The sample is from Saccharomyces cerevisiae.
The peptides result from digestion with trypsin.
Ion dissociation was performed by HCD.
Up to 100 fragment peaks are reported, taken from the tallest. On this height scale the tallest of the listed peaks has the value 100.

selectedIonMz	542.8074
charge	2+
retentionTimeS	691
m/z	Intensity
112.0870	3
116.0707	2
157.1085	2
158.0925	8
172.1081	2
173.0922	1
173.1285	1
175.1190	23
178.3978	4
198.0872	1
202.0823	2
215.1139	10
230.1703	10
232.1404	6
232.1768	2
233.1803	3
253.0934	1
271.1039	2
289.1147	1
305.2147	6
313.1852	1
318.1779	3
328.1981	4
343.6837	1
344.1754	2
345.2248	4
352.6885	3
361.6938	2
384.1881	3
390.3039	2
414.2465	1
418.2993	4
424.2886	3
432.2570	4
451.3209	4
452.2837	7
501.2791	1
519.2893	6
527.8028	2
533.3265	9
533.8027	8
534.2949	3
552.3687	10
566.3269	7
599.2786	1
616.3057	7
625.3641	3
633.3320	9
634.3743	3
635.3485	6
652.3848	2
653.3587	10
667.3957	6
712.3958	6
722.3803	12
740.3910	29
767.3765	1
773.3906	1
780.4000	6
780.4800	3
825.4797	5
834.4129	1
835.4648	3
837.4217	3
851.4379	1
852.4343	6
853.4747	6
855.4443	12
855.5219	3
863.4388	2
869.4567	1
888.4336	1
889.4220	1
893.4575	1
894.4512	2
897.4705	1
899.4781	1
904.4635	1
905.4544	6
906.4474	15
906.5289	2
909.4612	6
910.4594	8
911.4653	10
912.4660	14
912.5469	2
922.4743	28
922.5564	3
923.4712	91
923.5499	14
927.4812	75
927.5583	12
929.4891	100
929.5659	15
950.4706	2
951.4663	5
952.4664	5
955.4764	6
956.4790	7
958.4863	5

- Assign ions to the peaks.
  y(1) at 175.1190 | y(2) at 232.1404 | y(3) at 345.2248 | y(4) at 432.2570 | y(5) at 519.2893 | y(6) at 633.3320 | b(1) at 452.2837 | b(2) at 566.3269 | b(3) at 653.3587 | b(4) at 740.3910 | b(5) at 853.4747 | y(1)-H2O at 157.1085 | y(1)-NH3 at 158.0925 | y(2)-NH3 at 215.1139 | y(3)-NH3 at 328.1981 | y(4)-H2O at 414.2465 | y(5)-H2O at 501.2791 | y(6)-NH3 at 616.3057 | b(3)-H2O at 635.3485 | b(4)-H2O at 722.3803 | b(5)-H2O at 835.4648 | a(1) at 424.2886 | a(3) at 625.3641 | a(4) at 712.3958 | a(5) at 825.4797 | parent-H2O^2 at 533.8027 | parent-NH3^2 at 534.2949 | int NSS-H2O at 271.1039 | int NSS at 289.1147 | imm R-NH3 at 112.0870 | cleaved tag at 305.2147

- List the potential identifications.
  (tmtpro)-FNSSIGR
Confidence: 99%

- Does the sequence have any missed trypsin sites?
  None.

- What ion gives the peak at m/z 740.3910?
  Assignment for m/z 740.3910: b(4), i.e. the first 4 residues (FNSS), charge 1+.